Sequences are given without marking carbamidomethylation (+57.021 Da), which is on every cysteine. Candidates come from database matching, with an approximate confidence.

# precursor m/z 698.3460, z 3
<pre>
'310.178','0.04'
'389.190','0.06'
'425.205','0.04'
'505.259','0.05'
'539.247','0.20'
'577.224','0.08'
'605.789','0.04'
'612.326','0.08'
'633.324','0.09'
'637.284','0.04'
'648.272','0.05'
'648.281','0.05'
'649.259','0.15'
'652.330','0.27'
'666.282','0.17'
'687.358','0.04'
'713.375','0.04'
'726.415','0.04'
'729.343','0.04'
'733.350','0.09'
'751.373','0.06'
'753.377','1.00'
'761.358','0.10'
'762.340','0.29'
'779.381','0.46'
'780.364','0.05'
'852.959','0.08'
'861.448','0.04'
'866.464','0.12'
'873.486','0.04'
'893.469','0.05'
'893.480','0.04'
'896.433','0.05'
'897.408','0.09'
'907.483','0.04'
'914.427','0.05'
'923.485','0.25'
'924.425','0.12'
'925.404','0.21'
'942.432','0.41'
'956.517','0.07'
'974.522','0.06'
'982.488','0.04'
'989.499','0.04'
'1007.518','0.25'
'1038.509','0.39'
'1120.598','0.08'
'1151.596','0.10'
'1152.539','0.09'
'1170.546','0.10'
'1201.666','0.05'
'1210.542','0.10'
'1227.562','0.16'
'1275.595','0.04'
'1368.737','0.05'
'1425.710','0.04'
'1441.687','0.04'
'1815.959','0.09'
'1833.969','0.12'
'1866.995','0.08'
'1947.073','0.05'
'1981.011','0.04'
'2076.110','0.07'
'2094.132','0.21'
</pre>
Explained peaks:
310.178,y2
425.205,y3
539.247,y4
652.330,y5
753.377,y6
866.464,y7
923.485,y8
1038.509,y9
1151.596,y10
666.282,b6
942.432,b8
1170.546,b10
1227.562,b11
1441.687,b13
648.272,b6-H2O
649.259,b6-NH3
761.358,b7-H2O
762.340,b7-NH3
924.425,b8-H2O
925.404,b8-NH3
1152.539,b10-H2O
1210.542,b11-NH3
Best candidate: QDVDHALYIDGITINDYK (prob. 0.99)
Mods: none
Elemental formula: C93H141N23O32
Calculated monoisotopic mass: 2092.0113 Da
Measured neutral mass: 2092.016 Da
Stretches of unproven order: Q1-A6, L7-Y8, Y17-K18

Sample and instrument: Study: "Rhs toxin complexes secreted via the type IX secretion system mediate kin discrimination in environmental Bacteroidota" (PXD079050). The biological source of the sample is Chryseobacterium nematophagum. Conditions of this sample: material: culture supernatant (secreted proteins); genotype: wild type; time: overnight culture; extract: TCA precipitation. The peptides result from digestion with trypsin. Spectra were acquired on timsTOF HT.